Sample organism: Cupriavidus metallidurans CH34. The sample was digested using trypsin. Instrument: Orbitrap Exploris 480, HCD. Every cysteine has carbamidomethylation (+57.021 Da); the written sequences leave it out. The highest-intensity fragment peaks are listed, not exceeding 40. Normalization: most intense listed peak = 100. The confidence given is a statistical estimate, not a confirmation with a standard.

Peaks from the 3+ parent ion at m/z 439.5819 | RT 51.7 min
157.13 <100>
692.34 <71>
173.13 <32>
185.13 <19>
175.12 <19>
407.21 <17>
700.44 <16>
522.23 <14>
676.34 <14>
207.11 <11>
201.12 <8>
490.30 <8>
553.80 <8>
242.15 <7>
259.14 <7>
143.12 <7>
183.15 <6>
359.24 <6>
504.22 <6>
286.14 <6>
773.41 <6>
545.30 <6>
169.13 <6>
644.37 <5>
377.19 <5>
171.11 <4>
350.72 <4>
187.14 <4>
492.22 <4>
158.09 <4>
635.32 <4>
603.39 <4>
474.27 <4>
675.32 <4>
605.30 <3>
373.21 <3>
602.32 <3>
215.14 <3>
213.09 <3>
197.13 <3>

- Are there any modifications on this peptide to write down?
  None.

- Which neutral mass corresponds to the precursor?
  1315.724 Da = 3 × (m/z − 1.00728).

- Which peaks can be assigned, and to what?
  158.09 = y1-NH3, 175.12 = y1, 183.15 = a2, 259.14 = y2-NH3, 350.72 = y6(2+), 490.30 = y4, 553.80 = y10(2+), 602.32 = y11(2+), 700.44 = y6

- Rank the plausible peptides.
  IPGPDHPITITR
How sure: near certain

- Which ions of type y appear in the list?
  y1, y4, y6, y10 and y11.

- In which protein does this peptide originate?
  DUF427 domain-containing protein (Rmet_4352, Q1LF59), residues 8 to 19.

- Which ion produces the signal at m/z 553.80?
  It is y10(2+) at m/z 553.80: the last 10 residues (GPDHPITITR), charge 2+.